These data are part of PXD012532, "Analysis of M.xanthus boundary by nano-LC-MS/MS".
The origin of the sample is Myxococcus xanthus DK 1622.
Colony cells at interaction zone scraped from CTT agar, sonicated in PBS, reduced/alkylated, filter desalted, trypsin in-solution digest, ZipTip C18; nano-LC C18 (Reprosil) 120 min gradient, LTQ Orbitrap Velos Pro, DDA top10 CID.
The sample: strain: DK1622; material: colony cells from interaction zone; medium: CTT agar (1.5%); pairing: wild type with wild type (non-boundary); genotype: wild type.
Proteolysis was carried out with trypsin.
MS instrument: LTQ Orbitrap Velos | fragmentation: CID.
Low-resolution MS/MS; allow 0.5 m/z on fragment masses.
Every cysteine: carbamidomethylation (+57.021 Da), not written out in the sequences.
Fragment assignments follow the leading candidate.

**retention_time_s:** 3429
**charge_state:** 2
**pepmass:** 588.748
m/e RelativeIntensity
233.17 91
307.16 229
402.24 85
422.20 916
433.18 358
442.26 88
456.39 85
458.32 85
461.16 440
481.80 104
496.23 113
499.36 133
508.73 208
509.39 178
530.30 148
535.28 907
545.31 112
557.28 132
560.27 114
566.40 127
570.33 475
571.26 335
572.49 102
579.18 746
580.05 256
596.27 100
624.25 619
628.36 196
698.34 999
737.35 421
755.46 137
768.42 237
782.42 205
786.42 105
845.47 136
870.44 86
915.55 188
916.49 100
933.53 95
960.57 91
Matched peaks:
- 307.16: y2
- 422.20: y3
- 535.28: y4
- 698.34: y5
- 845.47: y6
- 960.57: y7
- 755.46: b6
- 870.44: b7
- 461.16: b4-H2O
- 624.25: b5-H2O
- 737.35: b6-H2O
Peptide: ESDFYIDCK (very high)
Modified residues: only the fixed ones | Explained intensity: 48% | Bond coverage: 6 of 8 | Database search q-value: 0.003 | Source protein: Orotate phosphoribosyltransferase (pyrE, Q1D3H4) | Protein's organism: Myxococcus xanthus | Measured neutral mass: 1175.481 Da